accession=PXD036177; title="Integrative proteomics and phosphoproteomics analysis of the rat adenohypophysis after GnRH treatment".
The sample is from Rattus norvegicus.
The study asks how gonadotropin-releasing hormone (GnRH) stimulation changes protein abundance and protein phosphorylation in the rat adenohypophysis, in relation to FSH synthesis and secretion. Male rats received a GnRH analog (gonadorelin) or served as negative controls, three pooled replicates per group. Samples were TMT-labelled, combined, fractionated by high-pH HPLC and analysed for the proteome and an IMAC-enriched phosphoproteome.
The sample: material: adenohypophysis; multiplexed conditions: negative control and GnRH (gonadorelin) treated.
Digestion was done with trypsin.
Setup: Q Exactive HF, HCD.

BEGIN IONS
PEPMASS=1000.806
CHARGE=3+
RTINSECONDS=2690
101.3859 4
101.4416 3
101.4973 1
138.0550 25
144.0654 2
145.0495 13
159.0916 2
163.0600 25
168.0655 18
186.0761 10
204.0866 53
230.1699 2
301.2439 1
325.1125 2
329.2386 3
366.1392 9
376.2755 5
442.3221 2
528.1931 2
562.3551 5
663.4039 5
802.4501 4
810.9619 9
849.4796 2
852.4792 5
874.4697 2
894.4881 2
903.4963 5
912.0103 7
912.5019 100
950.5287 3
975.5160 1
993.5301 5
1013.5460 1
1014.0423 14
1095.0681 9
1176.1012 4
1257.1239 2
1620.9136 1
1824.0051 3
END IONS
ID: [TMT6plex]-VIN[Glycan:HexNAc2Hex6]DTWTWK[TMT6plex] selected as M+1 (90%)
Formula: C123[13C]8H205N17[15N]2O59; Monoisotopic mass: 2998.3834 Da; Explained intensity: 78%; Protein match: Hypoxia up-regulated protein 1 (Hyou1, Q63617); Residues: 860-868; Order not fixed by the main ion series: N3-D4
Annotated peaks: {"y1": 376.2755, "y2": 562.3551, "y3": 663.4039, "y4": 849.4796, "y5": 950.5287, "b1": 329.2386, "b2": 442.3221, "a1": 301.2439, "ox HexNAc fragment": 138.0550, "ox HexNAc fragment": 144.0654, "ox HexNAc-2H2O": 168.0655, "ox HexNAc-H2O": 186.0761, "ox HexNAc": 204.0866, "ox HexHexNAc": 366.1392, "ox Hex2HexNAc": 528.1931, "Y0^2": 810.9619, "Y1^2": 912.5019, "Y2^2": 1014.0423, "Y3^2": 1095.0681, "Y4^2": 1176.1012, "Y5^2": 1257.1239, "Y0": 1620.9136, "Y1": 1824.0051, "imm W": 159.0916, "intact tag": 230.1699}